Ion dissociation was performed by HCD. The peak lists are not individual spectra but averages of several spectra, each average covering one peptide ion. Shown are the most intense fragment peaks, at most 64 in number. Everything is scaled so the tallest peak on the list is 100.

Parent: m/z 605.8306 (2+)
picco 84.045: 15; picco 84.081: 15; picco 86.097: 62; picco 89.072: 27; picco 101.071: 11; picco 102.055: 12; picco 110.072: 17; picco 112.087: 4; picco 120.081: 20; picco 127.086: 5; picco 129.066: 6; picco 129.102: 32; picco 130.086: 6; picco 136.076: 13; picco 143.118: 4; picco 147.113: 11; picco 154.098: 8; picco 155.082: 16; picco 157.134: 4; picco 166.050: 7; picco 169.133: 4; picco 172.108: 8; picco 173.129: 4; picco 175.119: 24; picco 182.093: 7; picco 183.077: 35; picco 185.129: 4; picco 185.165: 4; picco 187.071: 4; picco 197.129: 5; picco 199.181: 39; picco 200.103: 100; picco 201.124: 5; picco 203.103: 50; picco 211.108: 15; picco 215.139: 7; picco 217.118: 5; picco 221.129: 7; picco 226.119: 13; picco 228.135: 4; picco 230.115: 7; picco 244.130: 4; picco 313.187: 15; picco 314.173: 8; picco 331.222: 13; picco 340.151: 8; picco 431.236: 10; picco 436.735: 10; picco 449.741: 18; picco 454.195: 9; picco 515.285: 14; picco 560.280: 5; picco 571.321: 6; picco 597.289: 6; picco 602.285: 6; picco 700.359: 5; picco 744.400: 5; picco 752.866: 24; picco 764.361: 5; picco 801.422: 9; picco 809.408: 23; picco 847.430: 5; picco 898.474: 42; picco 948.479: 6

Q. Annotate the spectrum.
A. 200.103 -> b2, 86.097 -> imm L/I, 898.474 -> y9, 183.077 -> b2-NH3, 175.119 -> y1, 449.741 -> y9++, 84.045 -> imm E-H2O, 313.187 -> b3, 226.119 -> internal PGA, 102.055 -> imm E, 101.071 -> imm Q, 431.236 -> y4, 801.422 -> y8, 314.173 -> internal ALE, 172.108 -> a2, 182.093 -> b2-H2O, 560.280 -> y5, 744.400 -> y7, 112.087 -> imm R-NH3

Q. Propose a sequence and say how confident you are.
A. AQIPGALEGAQR
Posterior probability: 0.99

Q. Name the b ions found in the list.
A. b2 and b3.

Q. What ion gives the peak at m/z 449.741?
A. Ion: y9++. m/z: 449.741. Corresponds to the last 9 residues (PGALEGAQR), charge 2+.

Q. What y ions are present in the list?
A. y1, y4, y5, y7, y8 and y9.

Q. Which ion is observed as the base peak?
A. The signal at m/z 200.103 is annotated b2: the first 2 residues (AQ), charge 1+.